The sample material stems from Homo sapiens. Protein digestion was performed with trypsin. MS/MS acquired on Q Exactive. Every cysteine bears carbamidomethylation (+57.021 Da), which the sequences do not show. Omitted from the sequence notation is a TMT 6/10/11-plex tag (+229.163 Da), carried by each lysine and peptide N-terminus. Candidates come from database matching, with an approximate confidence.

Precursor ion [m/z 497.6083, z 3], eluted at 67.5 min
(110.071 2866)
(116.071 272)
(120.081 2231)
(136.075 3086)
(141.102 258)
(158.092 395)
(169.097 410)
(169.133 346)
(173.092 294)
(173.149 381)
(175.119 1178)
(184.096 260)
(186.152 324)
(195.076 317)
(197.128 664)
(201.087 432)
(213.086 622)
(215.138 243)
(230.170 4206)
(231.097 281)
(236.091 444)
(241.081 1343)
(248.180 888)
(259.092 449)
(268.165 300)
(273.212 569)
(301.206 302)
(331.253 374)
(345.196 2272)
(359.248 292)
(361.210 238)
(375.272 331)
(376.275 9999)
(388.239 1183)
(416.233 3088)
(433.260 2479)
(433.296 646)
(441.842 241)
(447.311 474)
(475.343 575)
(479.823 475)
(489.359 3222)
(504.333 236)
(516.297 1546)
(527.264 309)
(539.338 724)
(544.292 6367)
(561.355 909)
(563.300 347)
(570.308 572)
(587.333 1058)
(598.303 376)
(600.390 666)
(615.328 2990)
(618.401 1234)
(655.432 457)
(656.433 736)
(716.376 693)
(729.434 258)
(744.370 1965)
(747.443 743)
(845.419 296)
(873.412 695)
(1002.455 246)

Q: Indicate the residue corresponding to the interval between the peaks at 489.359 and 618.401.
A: A difference of 129.042 is observed; it matches glutamate (E), residue mass 129.043.

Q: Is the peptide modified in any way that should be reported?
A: No.

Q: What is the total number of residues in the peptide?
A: A total of 9 residues.

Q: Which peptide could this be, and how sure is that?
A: DAQAEEEIK
Reliability: 99%
Alternatives: none

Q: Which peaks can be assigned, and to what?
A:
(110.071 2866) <unassigned>
(116.071 272) <unassigned>
(120.081 2231) <unassigned>
(136.075 3086) <unassigned>
(141.102 258) <unassigned>
(158.092 395) <unassigned>
(169.097 410) <unassigned>
(169.133 346) <unassigned>
(173.092 294) <internal AE-28>
(173.149 381) <unassigned>
(175.119 1178) <unassigned>
(184.096 260) <unassigned>
(186.152 324) <unassigned>
(195.076 317) <unassigned>
(197.128 664) <unassigned>
(201.087 432) <internal AE>
(213.086 622) <unassigned>
(215.138 243) <unassigned>
(230.170 4206) <tag ion>
(231.097 281) <internal EE-28>
(236.091 444) <unassigned>
(241.081 1343) <internal EE-18>
(248.180 888) <unassigned>
(259.092 449) <internal EE>
(268.165 300) <unassigned>
(273.212 569) <unassigned>
(301.206 302) <unassigned>
(331.253 374) <unassigned>
(345.196 2272) <b1>
(359.248 292) <y1-17>
(361.210 238) <unassigned>
(375.272 331) <unassigned>
(376.275 9999) <y1>
(388.239 1183) <a2>
(416.233 3088) <b2>
(433.260 2479) <unassigned>
(433.296 646) <unassigned>
(441.842 241) <unassigned>
(447.311 474) <unassigned>
(475.343 575) <unassigned>
(479.823 475) <unassigned>
(489.359 3222) <y2>
(504.333 236) <unassigned>
(516.297 1546) <a3>
(527.264 309) <b3-17>
(539.338 724) <unassigned>
(544.292 6367) <b3>
(561.355 909) <unassigned>
(563.300 347) <unassigned>
(570.308 572) <unassigned>
(587.333 1058) <a4>
(598.303 376) <b4-17>
(600.390 666) <y3-18>
(615.328 2990) <b4>
(618.401 1234) <y3>
(655.432 457) <unassigned>
(656.433 736) <unassigned>
(716.376 693) <a5>
(729.434 258) <y4-18>
(744.370 1965) <b5>
(747.443 743) <y4>
(845.419 296) <a6>
(873.412 695) <b6>
(1002.455 246) <b7>

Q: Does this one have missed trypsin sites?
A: There are none.

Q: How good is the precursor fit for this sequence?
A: m/z (calc) = 497.6083; error = +0.1 ppm.

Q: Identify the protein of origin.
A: Structural maintenance of chromosomes protein 1A (SMC1A, Q14683), residues 992 to 1000.